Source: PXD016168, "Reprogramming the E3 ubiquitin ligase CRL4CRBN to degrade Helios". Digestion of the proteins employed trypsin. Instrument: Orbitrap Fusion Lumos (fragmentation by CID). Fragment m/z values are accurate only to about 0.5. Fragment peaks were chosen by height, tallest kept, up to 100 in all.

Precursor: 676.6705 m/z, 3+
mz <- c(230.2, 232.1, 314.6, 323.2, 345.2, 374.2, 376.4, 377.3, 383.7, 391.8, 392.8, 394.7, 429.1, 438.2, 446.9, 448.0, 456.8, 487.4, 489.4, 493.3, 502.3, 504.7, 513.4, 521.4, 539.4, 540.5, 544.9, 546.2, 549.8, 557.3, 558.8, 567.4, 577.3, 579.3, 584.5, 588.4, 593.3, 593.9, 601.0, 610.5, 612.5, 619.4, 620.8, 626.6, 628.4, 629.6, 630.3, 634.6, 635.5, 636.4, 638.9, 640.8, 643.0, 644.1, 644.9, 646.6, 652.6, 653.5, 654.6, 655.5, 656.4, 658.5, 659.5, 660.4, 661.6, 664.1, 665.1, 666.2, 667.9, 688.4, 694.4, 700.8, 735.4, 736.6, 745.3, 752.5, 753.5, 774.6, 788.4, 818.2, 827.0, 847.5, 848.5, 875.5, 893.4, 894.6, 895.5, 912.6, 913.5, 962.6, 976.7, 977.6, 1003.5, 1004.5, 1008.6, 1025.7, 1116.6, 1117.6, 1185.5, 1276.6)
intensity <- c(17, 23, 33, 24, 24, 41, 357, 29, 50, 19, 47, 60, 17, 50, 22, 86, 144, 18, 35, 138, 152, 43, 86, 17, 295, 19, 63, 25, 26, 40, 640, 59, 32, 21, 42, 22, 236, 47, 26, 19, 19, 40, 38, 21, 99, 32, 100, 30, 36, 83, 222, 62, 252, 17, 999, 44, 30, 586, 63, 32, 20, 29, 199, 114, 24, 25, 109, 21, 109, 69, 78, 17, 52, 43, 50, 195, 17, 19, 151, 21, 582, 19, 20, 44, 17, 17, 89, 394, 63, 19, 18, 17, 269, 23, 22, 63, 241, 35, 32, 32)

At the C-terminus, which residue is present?
Lysine, written K.

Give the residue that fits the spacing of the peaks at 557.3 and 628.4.
The residue matching the gap of 71.1 is alanine (A), residue mass 71.0.

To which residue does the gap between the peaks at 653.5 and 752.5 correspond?
The difference is 99.0, which corresponds to valine (V), residue mass 99.1.

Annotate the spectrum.
376.4 = y1, 539.4 = y2, 653.5 = y3, 752.5 = y4, 912.6 = y5, 456.8 = y5^2, 1025.7 = y6, 513.4 = y6^2, 345.2 = b1, 557.3 = b3, 628.4 = b4, 788.4 = b5, 875.5 = b6, 1003.5 = b7, 502.3 = b7^2, 1116.6 = b8, 558.8 = b8^2, 1276.6 = b9, 638.9 = b9^2, 688.4 = b10^2, 827.0 = b12^2, 635.5 = y3-H2O, 636.4 = y3-NH3, 895.5 = y5-NH3, 493.3 = b7-H2O^2, 377.3 = y1+i, 540.5 = y2+i, 654.6 = y3+i, 753.5 = y4+i, 913.5 = y5+i, 1004.5 = b7+i, 1117.6 = b8+i

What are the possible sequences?
* (+229.16)-DPDAC(+57.02)SQIC(+57.02)VNYK(+229.16) (99%)

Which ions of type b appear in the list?
b1, b3, b4, b5, b6, b7, b8, b9, b10 and b12.